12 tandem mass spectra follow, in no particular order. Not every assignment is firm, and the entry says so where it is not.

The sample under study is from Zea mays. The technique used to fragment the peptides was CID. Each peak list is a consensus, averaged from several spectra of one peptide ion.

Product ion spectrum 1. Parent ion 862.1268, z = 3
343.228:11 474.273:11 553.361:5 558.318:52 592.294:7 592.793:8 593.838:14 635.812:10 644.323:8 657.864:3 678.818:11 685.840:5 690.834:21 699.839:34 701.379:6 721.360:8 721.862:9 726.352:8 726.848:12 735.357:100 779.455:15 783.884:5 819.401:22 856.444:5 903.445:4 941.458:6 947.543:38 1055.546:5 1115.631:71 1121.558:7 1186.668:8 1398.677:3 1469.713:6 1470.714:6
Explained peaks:
y3 +PVK: 343.228
y5 +PI: 553.361
y7 +PE: 779.455
y9 +PA: 947.543
y9^2+: 474.273
y11 +PA: 1115.631
y11^2+: 558.318
y12 +A: 1186.668
y12^2+: 593.838
y13^2+ +Q: 657.864
y14^2+ +S: 701.379
b8: 941.458
b10^2+ +IE: 592.294
b11^2+ +S: 635.812
b12 +Q: 1398.677
b12^2+: 699.839
b13 +A: 1469.713
b13^2+: 735.357
b14^2+ +P: 783.884
b15^2+ +A: 819.401
b17^2+ +PA: 903.445
b21^2+: 1121.558
b12-H2O^2+: 690.834
b13-H2O^2+: 726.352
b13-NH3^2+: 726.848
precursor-NH3^3+: 856.444
b10^2+ isotope: 592.793
b13 isotope: 1470.714
Best hit: NPDEKPIFIESQAPAPAPEPIPVK
How sure: very likely, 90%
Matched intensity: 92%; Bonds covered: 10 of 23

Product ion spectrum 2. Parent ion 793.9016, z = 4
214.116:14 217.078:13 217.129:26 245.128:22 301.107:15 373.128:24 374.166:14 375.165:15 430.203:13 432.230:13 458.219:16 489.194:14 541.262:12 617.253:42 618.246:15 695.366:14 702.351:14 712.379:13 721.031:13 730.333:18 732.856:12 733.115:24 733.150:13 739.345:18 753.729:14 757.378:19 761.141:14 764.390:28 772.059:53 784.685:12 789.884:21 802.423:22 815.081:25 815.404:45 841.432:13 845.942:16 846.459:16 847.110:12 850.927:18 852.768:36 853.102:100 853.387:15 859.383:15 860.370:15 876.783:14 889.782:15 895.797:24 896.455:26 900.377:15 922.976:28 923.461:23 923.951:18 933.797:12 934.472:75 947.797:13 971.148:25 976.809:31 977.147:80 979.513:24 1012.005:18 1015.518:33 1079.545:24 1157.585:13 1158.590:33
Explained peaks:
y8: 802.423
y14^2+: 764.390
y17^2+ +FAV: 922.976
y18^2+ +I: 979.513
y20^2+ +EA: 1079.545
y22^2+ +GV: 1157.585
y22^3+: 772.059
y23^3+ +E: 815.081
y24^3+ +L: 852.768
y27^3+ +DGA: 933.797
y28^3+ +E: 976.809
y28^4+: 732.856
y29^4+ +I: 761.141
b2 +MI: 245.128
b3 +E: 374.166
b4 +D: 489.194
b6 +GA: 617.253
b7 +L: 730.333
b8 +E: 859.383
b28^3+: 971.148
a2: 217.129
internal EDGA: 373.128
b6 isotope: 618.246
y28^4+ isotope: 733.115
y23^3+ isotope: 815.404
y24^3+ isotope: 853.102
y28^3+ isotope: 977.147
Best hit: MIEDGALEGVEAIFAVHVSHQHPTSVVGSR
How sure: very likely, 90%
Matched intensity: 54%; Bonds covered: 13 of 29

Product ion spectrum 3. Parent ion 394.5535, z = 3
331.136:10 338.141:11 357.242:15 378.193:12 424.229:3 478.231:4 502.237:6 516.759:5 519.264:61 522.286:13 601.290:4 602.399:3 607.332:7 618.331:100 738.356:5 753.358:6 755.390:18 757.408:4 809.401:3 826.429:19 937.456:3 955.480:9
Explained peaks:
y4: 519.264
y5 +V: 618.331
y6 +H: 755.390
y6^2+: 378.193
y7 +A: 826.429
y8 +E: 955.480
y8^2+: 478.231
y4-NH3: 502.237
y5-NH3: 601.290
y6-NH3: 738.356
y7-NH3: 809.401
y8-H2O: 937.456
internal VAC[Carbamidomethyl]: 331.136
internal EAH: 338.141
Best hit: LLEAHVAC[Carbamidomethyl]LR
How sure: near certain, 99%
Matched intensity: 83%; Bonds covered: 5 of 9

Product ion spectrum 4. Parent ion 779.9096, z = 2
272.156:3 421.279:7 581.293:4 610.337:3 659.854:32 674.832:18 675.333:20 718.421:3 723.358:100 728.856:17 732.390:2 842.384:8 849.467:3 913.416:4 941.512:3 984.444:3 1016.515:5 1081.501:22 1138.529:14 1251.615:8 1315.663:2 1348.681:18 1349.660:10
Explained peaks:
y7: 842.384
y8 +A: 913.416
y9 +A: 984.444
y10 +P: 1081.501
y11 +G: 1138.529
y12 +L: 1251.615
y13 +P: 1348.681
y13^2+: 674.832
y14^2+ +P: 723.358
b4: 421.279
y13^2+ isotope: 675.333
Best hit: LPPLGPAAMFMQGTK
How sure: near certain, 99%
Matched intensity: 72%; Bonds covered: 8 of 14

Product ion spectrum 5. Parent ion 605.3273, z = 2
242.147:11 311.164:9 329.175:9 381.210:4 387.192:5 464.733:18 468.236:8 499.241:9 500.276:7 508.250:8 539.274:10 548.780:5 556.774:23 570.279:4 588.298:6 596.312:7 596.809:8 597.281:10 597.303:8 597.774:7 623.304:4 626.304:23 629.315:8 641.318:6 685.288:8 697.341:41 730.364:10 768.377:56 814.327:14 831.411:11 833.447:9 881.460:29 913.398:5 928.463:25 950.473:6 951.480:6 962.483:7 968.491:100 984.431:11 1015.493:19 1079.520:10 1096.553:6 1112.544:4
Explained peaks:
y3 +AYK: 381.210
y4 +S: 468.236
y5 +A: 539.274
y6 +S: 626.304
y7 +A: 697.341
y8 +A: 768.377
y9 +L: 881.460
y10 +S: 968.491
y11 +Q: 1096.553
y11^2+: 548.780
b2 +LQ: 242.147
b3 +S: 329.175
y10-H2O: 950.473
y10-NH3: 951.480
y11-NH3: 1079.520
b3-H2O: 311.164
precursor-H2O^2+: 596.312
precursor-NH3^2+: 596.809
precursor-NH3^2+ isotope: 597.303
Best hit: LQSLAASASAYK
How sure: near certain, 99%
Matched intensity: 60%; Bonds covered: 9 of 11

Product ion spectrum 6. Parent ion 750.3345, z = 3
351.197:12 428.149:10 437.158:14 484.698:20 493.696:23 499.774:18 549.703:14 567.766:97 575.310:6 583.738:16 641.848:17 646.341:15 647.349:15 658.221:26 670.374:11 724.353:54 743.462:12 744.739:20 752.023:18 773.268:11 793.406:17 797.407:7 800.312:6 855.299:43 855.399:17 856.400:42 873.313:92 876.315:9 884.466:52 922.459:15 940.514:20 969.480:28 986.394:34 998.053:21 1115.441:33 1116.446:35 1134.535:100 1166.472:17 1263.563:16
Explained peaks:
y4: 575.310
y5 +A: 646.341
y6 +F: 793.406
y7 +E: 922.459
y9 +PD: 1134.535
y9^2+: 567.766
y10 +E: 1263.563
b5: 658.221
b7 +NT: 873.313
b7^2+: 437.158
b8 +L: 986.394
b8^2+: 493.696
b9 +E: 1115.441
b7-H2O: 855.299
b7-H2O^2+: 428.149
b8-H2O^2+: 484.698
b9-NH3^2+: 549.703
b9 isotope: 1116.446
Best hit: MHEMENTLEPDEFAELWK
How sure: very likely, 90%
Matched intensity: 59%; Bonds covered: 8 of 17

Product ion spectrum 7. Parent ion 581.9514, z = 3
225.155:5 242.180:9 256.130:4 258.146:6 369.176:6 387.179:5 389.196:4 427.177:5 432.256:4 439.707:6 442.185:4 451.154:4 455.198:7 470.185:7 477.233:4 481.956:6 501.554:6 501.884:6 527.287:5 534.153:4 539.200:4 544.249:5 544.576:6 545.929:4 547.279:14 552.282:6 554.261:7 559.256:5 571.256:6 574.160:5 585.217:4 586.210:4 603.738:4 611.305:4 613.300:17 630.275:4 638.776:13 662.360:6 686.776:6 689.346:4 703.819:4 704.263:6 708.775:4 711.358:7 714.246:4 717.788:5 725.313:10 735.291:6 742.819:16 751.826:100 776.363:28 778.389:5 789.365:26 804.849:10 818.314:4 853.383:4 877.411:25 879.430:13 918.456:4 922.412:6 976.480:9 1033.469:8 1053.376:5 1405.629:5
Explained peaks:
y3 +EKR: 432.256
y4 +D: 547.279
y7 +EEL: 918.456
y8 +D: 1033.469
y10^2+ +NE: 638.776
y11 +E: 1405.629
y12^2+ +P: 751.826
y12^3+: 501.554
y13^3+ +K: 544.249
b2 +LK: 242.180
b6: 711.358
y10-NH3^2+: 630.275
y12-H2O^2+: 742.819
b2-NH3: 225.155
b13-H2O^2+: 776.363
internal PENE: 470.185
internal PENED: 585.217
internal PENEDE: 714.246
y12^3+ isotope: 501.884
y13^3+ isotope: 544.576
Best hit: LKPENEDEELDEKR
How sure: near certain, 99%
Matched intensity: 46%; Bonds covered: 8 of 13

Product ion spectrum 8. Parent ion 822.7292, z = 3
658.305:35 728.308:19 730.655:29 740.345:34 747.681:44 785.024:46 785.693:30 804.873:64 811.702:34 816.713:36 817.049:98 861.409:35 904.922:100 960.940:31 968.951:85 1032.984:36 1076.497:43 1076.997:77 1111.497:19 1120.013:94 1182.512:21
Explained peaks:
y11^2+: 740.345
y12^2+ +E: 804.873
y13^2+ +I: 861.409
y14^2+ +S: 904.922
y15^2+ +Q: 968.951
y16^2+ +Q: 1032.984
y17^2+ +S: 1076.497
y18^2+ +S: 1120.013
y19^3+ +N: 785.024
b6: 658.305
y18-NH3^2+: 1111.497
b7-NH3: 728.308
precursor-H2O^3+: 816.713
precursor-NH3^3+: 817.049
y17^2+ isotope: 1076.997
Best hit: LNSSQQSIETLSHWC[Carbamidomethyl]VFHHR
How sure: very likely, 90%
Matched intensity: 81%; Bonds covered: 9 of 19

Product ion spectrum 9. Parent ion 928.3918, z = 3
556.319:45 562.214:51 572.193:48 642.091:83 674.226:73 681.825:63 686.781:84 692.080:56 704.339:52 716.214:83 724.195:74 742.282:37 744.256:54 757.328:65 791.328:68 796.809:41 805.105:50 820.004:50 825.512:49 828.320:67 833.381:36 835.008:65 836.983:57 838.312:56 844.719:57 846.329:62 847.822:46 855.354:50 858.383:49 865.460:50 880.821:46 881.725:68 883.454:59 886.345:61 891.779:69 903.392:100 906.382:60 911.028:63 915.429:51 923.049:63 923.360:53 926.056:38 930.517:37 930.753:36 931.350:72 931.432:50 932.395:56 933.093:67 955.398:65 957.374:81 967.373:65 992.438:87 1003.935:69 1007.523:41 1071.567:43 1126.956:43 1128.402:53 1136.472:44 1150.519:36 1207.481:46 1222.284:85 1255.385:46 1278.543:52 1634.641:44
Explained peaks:
y6: 704.339
y7 +E: 833.381
y19^2+: 955.398
b6: 674.226
b16: 1634.641
b9-H2O: 957.374
Best hit: NNDENSSLTTGADAEDGTSAEDLEEAK
How sure: toss-up, 60%

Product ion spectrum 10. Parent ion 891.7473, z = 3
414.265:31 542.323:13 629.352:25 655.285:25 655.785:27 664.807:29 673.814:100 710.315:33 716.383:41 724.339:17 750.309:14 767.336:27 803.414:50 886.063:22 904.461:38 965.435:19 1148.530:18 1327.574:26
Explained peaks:
y4: 414.265
y5 +Q: 542.323
y6 +S: 629.352
y7 +S: 716.383
y8 +S: 803.414
y9 +T: 904.461
y11 +DE: 1148.530
y13^2+ +PT: 673.814
y14^2+ +T: 724.339
b7: 710.315
b8 +G: 767.336
b10 +PT: 965.435
b14: 1327.574
y13-H2O^2+: 664.807
b8-NH3: 750.309
precursor-NH3^3+: 886.063
Best hit: NAPSGPWGPTSSSTPTDETSSSQPGIK
How sure: very likely, 90%
Matched intensity: 91%; Bonds covered: 12 of 26

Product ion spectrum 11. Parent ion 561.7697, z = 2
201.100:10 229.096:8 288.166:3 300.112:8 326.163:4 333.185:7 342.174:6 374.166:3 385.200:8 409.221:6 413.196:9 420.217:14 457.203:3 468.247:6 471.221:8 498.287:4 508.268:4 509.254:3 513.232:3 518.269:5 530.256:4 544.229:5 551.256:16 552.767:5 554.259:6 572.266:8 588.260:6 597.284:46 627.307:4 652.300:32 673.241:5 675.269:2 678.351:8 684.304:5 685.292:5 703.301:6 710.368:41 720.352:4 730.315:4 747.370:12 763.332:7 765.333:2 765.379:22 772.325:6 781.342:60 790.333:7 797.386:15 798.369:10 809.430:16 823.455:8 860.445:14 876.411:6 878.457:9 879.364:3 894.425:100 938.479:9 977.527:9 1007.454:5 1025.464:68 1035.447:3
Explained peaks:
y2 +WK: 333.185
y3 +S: 420.217
y4 +M: 551.256
y5 +T: 652.300
y6 +E: 781.342
y7 +L: 894.425
y8 +M: 1025.464
y8^2+: 513.232
b2 +PM: 229.096
b3 +L: 342.174
b4 +E: 471.221
b5 +T: 572.266
b6 +M: 703.301
b7 +S: 790.333
y6-H2O: 763.332
y7-H2O: 876.411
y8-H2O: 1007.454
b5-H2O: 554.259
b6-H2O: 685.292
b7-H2O: 772.325
a2: 201.100
internal MLE: 374.166
Best hit: PMLETMSWK
How sure: near certain, 99%
Matched intensity: 54%; Bonds covered: 7 of 8

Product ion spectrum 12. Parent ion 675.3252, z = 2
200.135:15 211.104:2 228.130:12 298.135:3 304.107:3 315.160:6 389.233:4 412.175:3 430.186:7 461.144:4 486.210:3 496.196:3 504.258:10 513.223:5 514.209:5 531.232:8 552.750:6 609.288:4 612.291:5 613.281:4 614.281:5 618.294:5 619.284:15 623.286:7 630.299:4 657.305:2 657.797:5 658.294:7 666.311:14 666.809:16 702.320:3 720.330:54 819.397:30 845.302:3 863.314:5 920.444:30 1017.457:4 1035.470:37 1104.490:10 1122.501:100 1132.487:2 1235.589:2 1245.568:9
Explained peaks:
y3 +ELK: 389.233
y4 +D: 504.258
y5 +D: 619.284
y6 +T: 720.330
y7 +V: 819.397
y8 +T: 920.444
y9 +D: 1035.470
y10 +S: 1122.501
y11 +L: 1235.589
y11^2+: 618.294
b2 +NL: 228.130
b3 +S: 315.160
b4 +D: 430.186
b5 +T: 531.232
b6 +V: 630.299
y6-H2O: 702.320
y9-H2O: 1017.457
y10-H2O: 1104.490
y10-H2O^2+: 552.750
y11-H2O^2+: 609.288
b2-NH3: 211.104
b3-NH3: 298.135
b4-H2O: 412.175
b5-H2O: 513.223
b5-NH3: 514.209
b6-H2O: 612.291
a2: 200.135
precursor-H2O^2+: 666.311
internal SDT: 304.107
internal TDDE: 461.144
precursor-H2O^2+ isotope: 666.809
Best hit: NLSDTVTDDELK
How sure: near certain, 99%
Matched intensity: 89%; Bonds covered: 9 of 11